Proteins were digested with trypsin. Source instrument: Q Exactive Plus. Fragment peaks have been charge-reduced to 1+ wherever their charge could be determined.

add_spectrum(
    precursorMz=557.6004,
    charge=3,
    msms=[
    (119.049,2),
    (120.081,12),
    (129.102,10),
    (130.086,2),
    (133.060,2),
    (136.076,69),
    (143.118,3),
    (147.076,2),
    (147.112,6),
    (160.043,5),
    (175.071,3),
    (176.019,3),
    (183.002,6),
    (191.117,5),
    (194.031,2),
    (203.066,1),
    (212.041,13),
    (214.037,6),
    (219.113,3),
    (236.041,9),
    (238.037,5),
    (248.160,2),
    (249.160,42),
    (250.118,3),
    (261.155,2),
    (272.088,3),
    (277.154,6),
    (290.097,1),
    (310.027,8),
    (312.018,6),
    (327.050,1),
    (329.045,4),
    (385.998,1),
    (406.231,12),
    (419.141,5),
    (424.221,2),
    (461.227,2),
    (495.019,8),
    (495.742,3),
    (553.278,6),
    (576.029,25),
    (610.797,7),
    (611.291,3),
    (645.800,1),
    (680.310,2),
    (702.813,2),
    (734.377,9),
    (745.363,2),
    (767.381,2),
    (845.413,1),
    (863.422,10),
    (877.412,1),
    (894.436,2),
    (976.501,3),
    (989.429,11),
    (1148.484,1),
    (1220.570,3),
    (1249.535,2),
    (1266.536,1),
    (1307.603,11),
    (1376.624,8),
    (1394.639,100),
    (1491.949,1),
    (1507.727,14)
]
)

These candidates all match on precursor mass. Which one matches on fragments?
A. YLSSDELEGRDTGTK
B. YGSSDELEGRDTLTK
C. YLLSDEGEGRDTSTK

A - YLSSDELEGRDTGTK. Matched b and y ion counts: 13 for A, 3 for B and 5 for C.

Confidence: 99%
Annotated peaks: 129.102 = y1-H2O | 130.086 = y1-NH3 | 136.076 = Imm-Y | 147.076 = internal SS-CO | 147.112 = y1 | 175.071 = internal SS | 203.066 = internal SD | 248.160 = y2 | 249.160 = a2 | 272.088 = internal SSD-H2O | 277.154 = b2 | 290.097 = internal SSD | 406.231 = y4 | 419.141 = internal SSDE | 553.278 = y10 2+ | 610.797 = y11 2+ | 645.800 = y12-NH3 2+ | 734.377 = y7 | 745.363 = y14-H2O 2+ | 845.413 = y8-H2O | 863.422 = y8 | 976.501 = y9 | 1220.570 = y11 | 1307.603 = y12 | 1376.624 = y13-H2O | 1394.639 = y13 | 1507.727 = y14